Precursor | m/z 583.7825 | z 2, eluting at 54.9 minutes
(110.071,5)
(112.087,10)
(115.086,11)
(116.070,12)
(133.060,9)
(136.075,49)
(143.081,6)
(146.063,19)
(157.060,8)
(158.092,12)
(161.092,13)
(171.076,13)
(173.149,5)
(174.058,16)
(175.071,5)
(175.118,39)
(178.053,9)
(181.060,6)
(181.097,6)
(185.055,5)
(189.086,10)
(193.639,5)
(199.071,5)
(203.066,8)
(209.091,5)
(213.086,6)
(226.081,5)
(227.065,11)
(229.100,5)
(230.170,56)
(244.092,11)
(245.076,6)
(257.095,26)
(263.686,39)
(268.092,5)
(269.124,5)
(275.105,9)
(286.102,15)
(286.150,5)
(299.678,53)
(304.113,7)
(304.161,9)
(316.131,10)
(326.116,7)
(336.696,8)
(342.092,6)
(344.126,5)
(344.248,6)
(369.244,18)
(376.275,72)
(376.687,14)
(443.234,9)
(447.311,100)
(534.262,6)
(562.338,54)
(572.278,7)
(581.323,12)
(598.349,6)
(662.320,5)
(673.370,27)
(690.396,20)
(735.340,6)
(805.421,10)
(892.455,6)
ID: (ac)-MTSDQDAK(tmt) - almost certain, 99%
Mods: acetylation on the N-terminus and a TMT 6/10/11-plex tag on K8; Chemical formula: C44[13C]4H80N11[15N]O19S; Calculated monoisotopic mass: 1165.5488 Da; Mass error: +1.4 ppm; Explained intensity: 46%; Cleavages seen: 7 of 7; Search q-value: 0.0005; Species: Homo sapiens; Residues whose order the peaks leave open: none
Assignments:
  447.31 y2
  376.28 y1
  230.17 cleaved tag
  562.34 y3
  673.37 y4-NH3
  257.10 b2-H2O
  690.40 y4
  146.06 a1
  174.06 b1
  286.10 int(TSD-H2O)
  805.42 y5
  275.11 b2
  336.70 y4-H2O²⁺
  304.11 int(TSD)
  892.46 y6
  344.13 b3-H2O

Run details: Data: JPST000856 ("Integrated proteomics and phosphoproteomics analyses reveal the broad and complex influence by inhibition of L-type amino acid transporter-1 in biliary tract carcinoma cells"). Derived from Homo sapiens. Sample details: strain: KKU-055; material: biliary tract cancer cells; extract: whole proteome. Proteins were digested with trypsin. Acquisition instrument: Q Exactive.